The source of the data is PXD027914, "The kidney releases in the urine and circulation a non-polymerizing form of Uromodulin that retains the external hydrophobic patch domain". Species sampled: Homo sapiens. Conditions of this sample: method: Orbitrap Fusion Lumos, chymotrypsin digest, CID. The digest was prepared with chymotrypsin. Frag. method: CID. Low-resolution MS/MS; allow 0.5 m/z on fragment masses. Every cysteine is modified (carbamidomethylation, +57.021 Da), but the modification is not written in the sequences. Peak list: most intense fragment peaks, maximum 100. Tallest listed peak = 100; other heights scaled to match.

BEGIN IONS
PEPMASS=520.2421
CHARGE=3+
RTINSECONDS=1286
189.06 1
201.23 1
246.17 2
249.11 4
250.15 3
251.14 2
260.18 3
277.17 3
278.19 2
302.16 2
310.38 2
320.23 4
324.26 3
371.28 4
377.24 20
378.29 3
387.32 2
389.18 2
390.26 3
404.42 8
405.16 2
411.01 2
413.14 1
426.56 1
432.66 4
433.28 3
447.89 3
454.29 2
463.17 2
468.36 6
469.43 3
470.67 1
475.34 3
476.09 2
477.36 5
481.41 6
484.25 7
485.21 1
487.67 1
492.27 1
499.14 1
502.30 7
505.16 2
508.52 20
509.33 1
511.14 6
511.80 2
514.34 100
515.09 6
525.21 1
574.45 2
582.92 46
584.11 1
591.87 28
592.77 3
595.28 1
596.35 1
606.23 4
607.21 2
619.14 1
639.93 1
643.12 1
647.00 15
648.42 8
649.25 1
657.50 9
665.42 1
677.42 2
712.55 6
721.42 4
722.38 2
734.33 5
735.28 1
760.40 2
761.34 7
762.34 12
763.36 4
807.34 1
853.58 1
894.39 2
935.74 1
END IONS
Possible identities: {"EHRLECGANDMKV": 0.99}
Modified residues: only the fixed ones; Calculated monoisotopic mass: 1557.7028 Da; Error: +1.1 ppm; Explained intensity: 54%; Backbone bonds with an ion: 7 of 12; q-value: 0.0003; Protein match: Uromodulin (UMOD, P07911); Precursor neutral mass: 1557.704 Da; Cleavage: one end was not made by the enzyme; Order not shown by the fragments: E1-H2, R3-E5, G7-A8, N9-D10
Peak annotations: precursor-H2O^3 at 514.34; b10-H2O^2 at 582.92; b10^2 at 591.87; y3 at 377.24; y11^2 at 647.00; b11^2 at 657.50; y7 at 734.33; y5 at 606.23; b2-H2O at 249.11; b12^2 at 721.42; y3 isotope at 378.29; y8^2 at 447.89; y5 isotope at 607.21; y7 isotope at 735.28